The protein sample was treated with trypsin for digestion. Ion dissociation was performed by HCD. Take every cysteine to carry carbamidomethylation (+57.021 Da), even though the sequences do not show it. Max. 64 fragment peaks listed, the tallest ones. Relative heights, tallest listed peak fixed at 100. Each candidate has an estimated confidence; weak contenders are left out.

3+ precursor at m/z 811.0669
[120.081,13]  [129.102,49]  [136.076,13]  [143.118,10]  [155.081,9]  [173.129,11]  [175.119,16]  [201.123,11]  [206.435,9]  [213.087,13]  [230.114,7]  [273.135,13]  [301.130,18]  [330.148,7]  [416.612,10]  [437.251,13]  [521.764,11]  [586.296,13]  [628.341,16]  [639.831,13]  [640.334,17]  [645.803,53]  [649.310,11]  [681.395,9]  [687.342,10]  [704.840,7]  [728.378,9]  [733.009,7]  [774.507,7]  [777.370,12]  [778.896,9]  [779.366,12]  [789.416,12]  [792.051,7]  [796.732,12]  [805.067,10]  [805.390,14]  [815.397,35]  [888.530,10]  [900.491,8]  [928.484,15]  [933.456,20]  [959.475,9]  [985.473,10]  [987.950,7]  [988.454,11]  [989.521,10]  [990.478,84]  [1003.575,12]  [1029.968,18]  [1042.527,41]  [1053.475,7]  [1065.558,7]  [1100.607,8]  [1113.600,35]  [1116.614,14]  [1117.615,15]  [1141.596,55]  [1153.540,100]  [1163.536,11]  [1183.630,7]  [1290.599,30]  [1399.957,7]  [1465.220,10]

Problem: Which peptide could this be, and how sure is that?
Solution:
- [+43.0058]-SRDALTQINVHYGGVQNLCSR - 99%

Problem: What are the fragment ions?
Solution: 1153.540 is y10 | 990.478 is y9 | 1141.596 is b10 | 645.803 is y11(2+) | 1042.527 is b9 | 1113.600 is a10 | 815.397 is b7 | 1290.599 is y11 | 933.456 is y8 | 301.130 is internal HY | 640.334 is b11(2+) 13C | 175.119 is y1 | 928.484 is b8 | 805.390 is precursor-17(3+) | 586.296 is b5 | 639.831 is b11(2+) | 136.076 is immonium Y | 273.135 is internal HY-28 | 777.370 is y6 | 649.310 is y5 | 521.764 is b9(2+) | 805.067 is precursor-18(3+) | 687.342 is b6 | 900.491 is a8 | 230.114 is internal TQ